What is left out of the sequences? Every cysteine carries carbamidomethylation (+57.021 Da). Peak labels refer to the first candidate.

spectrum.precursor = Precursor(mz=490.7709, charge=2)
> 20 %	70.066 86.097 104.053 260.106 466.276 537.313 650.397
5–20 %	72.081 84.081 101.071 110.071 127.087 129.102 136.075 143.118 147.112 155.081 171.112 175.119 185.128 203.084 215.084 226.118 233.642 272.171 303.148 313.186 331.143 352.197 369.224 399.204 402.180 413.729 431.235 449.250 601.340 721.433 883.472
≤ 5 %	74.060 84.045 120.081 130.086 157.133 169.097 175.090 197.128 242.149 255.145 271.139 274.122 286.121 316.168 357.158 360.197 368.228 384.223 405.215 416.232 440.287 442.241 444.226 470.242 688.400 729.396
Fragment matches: 70.066: imm. P, 86.097: imm. L/I, 101.071: a2, 104.053: imm. M, 157.133: internal AL-CO, 169.097: internal AP, 175.090: internal AM-CO, 175.119: y1, 185.128: internal AL, 203.084: internal AM, 255.145: y2-NH3, 260.106: b3, 272.171: y2, 274.122: internal AMA, 303.148: a4, 316.168: internal MAL, 331.143: b4, 352.197: y3-NH3, 369.224: y3, 416.232: a5, 444.226: b5, 449.250: y4-NH3, 466.276: y4, 537.313: y5, 650.397: y6, 721.433: y7
Peptide matches: {"GAMALAPPPR": 0.99}
Matched intensity: 65%; Bond coverage: 7 of 9; Source protein: Growth/differentiation factor 10 (GDF10, P55107); Location: 189-198; Protein's organism: Homo sapiens; Measured neutral mass: 979.527 Da

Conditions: Species of origin: Homo sapiens. Digestion of the proteins employed trypsin. Peptide fragmentation: HCD.